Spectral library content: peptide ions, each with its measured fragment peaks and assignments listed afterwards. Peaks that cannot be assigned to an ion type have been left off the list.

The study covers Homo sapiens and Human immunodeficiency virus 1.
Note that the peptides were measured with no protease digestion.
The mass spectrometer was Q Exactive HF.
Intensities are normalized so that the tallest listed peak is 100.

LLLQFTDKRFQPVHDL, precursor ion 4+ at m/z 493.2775
199.181 [100] [a2]
227.175 [25] [b2]
229.118 [3] [y2-H2O]
242.150 [32] [int LQ]
247.129 [13] [y2]
253.093 [10] [int HD]
384.188 [25] [y3]
449.214 [3] [int PVHD]
580.309 [17] [y5]
806.913 [5] [y13-H2O++]
1139.628 [41] [y9]
1254.658 [5] [y10]
1355.705 [19] [y11]
1484.762 [6] [y12-H2O]
1502.772 [100] [y12]
1612.815 [38] [y13-H2O]
1613.811 [43] [y13-NH3]
1630.831 [57] [y13]
1725.906 [5] [y14-H2O]
1743.918 [67] [y14]
1856.999 [18] [y15]
Est. probability: 99%

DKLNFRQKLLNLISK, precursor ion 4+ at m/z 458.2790
129.102 [53] [y1-H2O]
130.086 [12] [y1-NH3]
147.113 [13] [y1]
200.139 [4] [int LN-CO]
216.134 [7] [a2]
226.119 [13] [b2-H2O]
228.134 [9] [int LN]
234.145 [28] [y2]
244.129 [5] [b2]
341.219 [7] [int LLN]
347.229 [20] [y3]
357.213 [4] [b3]
460.313 [16] [y4]
574.356 [19] [y5]
687.439 [10] [y6]
1030.575 [10] [b8]
1115.665 [10] [a9]
1125.652 [15] [b9-H2O]
1143.662 [12] [b9]
1228.751 [12] [a10]
1256.741 [12] [b10]
1353.764 [7] [b11-NH3]
1359.847 [5] [y11]
1370.788 [8] [b11]
1455.878 [16] [y12-H2O]
1466.850 [5] [b12-NH3]
1473.889 [18] [y12]
1483.873 [22] [b12]
1568.964 [10] [y13-H2O]
1586.973 [56] [y13]
1698.039 [28] [y14-NH3]
1715.069 [21] [y14]
1830.094 [100] [p]
Est. probability: 99%

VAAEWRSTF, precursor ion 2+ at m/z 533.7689
74.060 [7] [immonium T]
84.044 [5] [immonium E-H2O]
102.055 [7] [immonium E]
115.086 [5] [int AA-CO]
120.080 [39] [immonium F]
143.081 [9] [int AA]
143.118 [84] [a2]
166.086 [69] [y1]
171.112 [100] [b2]
173.092 [10] [int AE-CO]
189.087 [3] [int ST]
201.087 [14] [int AE]
242.150 [20] [b3]
267.133 [8] [y2]
272.123 [3] [int AAE]
510.266 [11] [y4]
696.344 [52] [y5]
807.374 [3] [y6-H2O]
825.387 [25] [y6]
896.423 [63] [y7]
967.461 [24] [y8]
Est. probability: 99%

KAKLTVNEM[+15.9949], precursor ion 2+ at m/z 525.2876
74.060 [4] [immonium T]
84.044 [17] [immonium E-H2O]
84.081 [100] [immonium K-NH3]
86.096 [6] [immonium L/I]
101.107 [3] [a1]
102.055 [8] [immonium E]
166.053 [47] [y1]
200.139 [13] [b2]
277.085 [20] [y2-H2O]
295.095 [6] [y2]
328.234 [6] [b3]
409.138 [7] [y3]
423.307 [3] [b4-H2O]
441.317 [3] [b4]
516.774 [5] [p-NH3++]
641.434 [4] [b6]
755.475 [8] [b7]
867.495 [5] [b8-NH3]
884.518 [8] [b8]
1049.563 [31] [p]
Est. probability: 99%

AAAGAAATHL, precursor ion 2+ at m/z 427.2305
74.060 [3] [immonium T]
86.097 [13] [immonium L/I]
101.071 [6] [int AG-CO]
110.072 [9] [immonium H]
115.087 [79] [a2]
129.066 [14] [int AG]
143.081 [100] [b2]
200.103 [21] [int AAG]
214.119 [15] [b3]
239.114 [5] [int TH]
243.145 [11] [a4]
251.150 [3] [y2-H2O]
269.161 [37] [y2]
271.140 [18] [b4]
310.151 [3] [int ATH]
314.182 [6] [a5]
342.177 [7] [b5]
370.208 [16] [y3]
381.188 [4] [int AATH]
441.246 [21] [y4]
494.272 [3] [y5-H2O]
512.283 [30] [y5]
583.320 [18] [y6]
622.331 [2] [y7-H2O]
640.341 [26] [y7]
693.368 [2] [y8-H2O]
711.378 [17] [y8]
Est. probability: 99%